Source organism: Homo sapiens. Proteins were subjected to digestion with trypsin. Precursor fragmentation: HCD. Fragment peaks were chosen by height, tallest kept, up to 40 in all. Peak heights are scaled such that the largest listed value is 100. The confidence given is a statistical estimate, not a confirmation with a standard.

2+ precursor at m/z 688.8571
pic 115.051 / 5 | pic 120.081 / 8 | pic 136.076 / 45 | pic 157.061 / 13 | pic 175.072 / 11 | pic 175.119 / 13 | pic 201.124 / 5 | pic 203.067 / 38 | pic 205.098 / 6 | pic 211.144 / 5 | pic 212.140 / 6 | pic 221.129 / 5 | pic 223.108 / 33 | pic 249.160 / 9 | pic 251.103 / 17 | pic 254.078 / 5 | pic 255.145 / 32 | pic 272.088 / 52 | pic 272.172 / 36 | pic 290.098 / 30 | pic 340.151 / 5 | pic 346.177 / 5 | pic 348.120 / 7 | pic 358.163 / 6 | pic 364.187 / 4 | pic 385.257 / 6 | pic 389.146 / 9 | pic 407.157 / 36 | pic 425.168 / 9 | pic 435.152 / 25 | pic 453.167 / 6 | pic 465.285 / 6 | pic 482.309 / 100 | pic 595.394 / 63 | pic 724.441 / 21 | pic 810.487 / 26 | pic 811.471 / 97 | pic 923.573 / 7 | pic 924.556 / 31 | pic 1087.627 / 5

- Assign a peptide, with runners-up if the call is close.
  SDSYISQ(+0.98)LPLPR, high, 99%

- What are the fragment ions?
  136.076 [imm. Y]; 175.072 [a2+]; 175.119 [y1+]; 201.124 [internal IS]; 203.067 [b2+]; 211.144 [internal LP]; 223.108 [internal SY-CO]; 251.103 [internal SY]; 255.145 [y2-NH3+]; 272.088 [b3-H2O+]; 272.172 [y2+]; 290.098 [b3+]; 346.177 [internal SYI-H2O]; 364.187 [internal SYI]; 385.257 [y3+]; 425.168 [a4+]; 435.152 [b4-H2O+]; 453.167 [b4+]; 465.285 [y4-NH3+]; 482.309 [y4+]; 595.394 [y5+]; 724.441 [y6+]; 811.471 [y7+]; 924.556 [y8+]; 1087.627 [y9+]

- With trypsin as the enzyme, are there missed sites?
  No, none.

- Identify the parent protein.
  Ankyrin repeat and SOCS box protein 3 (ASB3, Q9Y575), residues 481 to 492.